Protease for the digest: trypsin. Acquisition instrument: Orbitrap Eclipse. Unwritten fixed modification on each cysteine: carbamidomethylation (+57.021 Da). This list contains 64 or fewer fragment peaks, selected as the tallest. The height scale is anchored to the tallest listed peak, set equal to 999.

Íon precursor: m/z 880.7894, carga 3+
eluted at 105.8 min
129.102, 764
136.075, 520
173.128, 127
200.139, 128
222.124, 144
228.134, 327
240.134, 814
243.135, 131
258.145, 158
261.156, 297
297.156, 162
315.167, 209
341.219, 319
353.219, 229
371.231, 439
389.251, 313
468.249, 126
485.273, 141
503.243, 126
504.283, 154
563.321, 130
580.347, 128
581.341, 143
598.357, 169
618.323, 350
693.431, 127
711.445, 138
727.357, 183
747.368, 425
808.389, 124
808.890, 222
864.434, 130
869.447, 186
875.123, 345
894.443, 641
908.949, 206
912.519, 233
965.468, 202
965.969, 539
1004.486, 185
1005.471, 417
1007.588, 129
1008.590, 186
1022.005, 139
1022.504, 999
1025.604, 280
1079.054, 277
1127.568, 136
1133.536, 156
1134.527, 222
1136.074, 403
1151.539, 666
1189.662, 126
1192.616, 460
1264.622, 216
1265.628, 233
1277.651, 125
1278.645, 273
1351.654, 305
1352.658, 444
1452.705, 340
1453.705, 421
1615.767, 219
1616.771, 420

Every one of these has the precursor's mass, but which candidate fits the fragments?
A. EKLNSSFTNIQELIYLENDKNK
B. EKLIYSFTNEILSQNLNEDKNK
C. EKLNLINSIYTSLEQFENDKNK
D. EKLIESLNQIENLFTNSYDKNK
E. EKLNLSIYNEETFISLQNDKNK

The answer is C, EKLNLINSIYTSLEQFENDKNK.

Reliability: very high, 99%
Labelled peaks: 129.102: y1-H2O; 136.075: Imm-Y; 200.139: LN-CO internal; 228.134: LN internal; 240.134: b2-H2O; 243.135: LE internal; 258.145: b2; 261.156: y2; 297.156: INS-H2O internal; 315.167: INS internal; 341.219: LNL internal; 353.219: b3-H2O; 371.231: b3; 389.251: y3; 468.249: b4-NH3; 485.273: b4; 503.243: y8-NH3 2+; 504.283: y4; 580.347: b5-H2O; 598.357: b5; 618.323: y5; 693.431: b6-H2O; 711.445: b6; 747.368: y6; 808.389: y13 2+; 808.890: y13 2+ isotope; 875.123: prec-NH3 3+; 894.443: y7; 912.519: b8; 965.468: y16 2+; 1004.486: y8-H2O; 1005.471: y8-NH3; 1007.588: b9-H2O; 1008.590: b9-NH3; 1022.005: y17 2+; 1022.504: y8; 1025.604: b9; 1133.536: y9-H2O; 1151.539: y9; 1264.622: y10; 1265.628: y10 isotope; 1351.654: y11; 1352.658: y11 isotope; 1452.705: y12; 1453.705: y12 isotope; 1615.767: y13; 1616.771: y13 isotope